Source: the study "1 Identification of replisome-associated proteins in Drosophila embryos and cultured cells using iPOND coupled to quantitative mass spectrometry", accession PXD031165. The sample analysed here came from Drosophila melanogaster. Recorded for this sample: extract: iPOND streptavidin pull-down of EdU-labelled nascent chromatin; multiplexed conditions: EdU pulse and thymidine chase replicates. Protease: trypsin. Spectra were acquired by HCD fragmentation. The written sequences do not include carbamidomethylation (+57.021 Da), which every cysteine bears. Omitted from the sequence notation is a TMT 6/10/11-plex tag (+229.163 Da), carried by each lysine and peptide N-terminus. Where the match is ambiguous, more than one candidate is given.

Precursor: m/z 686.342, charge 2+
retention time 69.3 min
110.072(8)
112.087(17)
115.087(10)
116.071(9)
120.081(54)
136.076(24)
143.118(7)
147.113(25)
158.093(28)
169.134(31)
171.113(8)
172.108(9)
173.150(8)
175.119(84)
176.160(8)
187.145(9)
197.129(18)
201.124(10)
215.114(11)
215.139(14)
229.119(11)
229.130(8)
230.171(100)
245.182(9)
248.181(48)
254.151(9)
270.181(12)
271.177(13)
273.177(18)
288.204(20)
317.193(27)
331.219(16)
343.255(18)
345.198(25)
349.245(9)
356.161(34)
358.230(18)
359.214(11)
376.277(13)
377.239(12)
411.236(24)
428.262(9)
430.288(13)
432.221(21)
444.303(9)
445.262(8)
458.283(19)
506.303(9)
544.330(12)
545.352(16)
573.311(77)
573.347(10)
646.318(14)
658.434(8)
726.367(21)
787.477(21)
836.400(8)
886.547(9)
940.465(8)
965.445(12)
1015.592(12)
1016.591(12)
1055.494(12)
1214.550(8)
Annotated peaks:
  175.12 y1
  317.19 y3
  432.22 y4
  646.32 y6
  377.24 b1
  726.37 b4
  940.47 b6
  1055.49 b7
  158.09 y1-NH3
  229.13 y2-NH3
  506.30 b2-H2O
  349.25 a1
  112.09 imm R-NH3
  120.08 imm F
  230.17 intact tag
Proposed sequence: FFSDVN[+0.9840]DAAR
Reliability: 0.99
Competing matches: none
Molecular formula: C58[13C]4H91N14[15N]O20 | Calculated monoisotopic mass: 1370.6669 Da | Share of listed intensity explained: 35% | Backbone bonds with an ion: 5 of 9 | Observed mass: 1370.669 Da | Order not shown by the fragments: F2-D4, V5-N6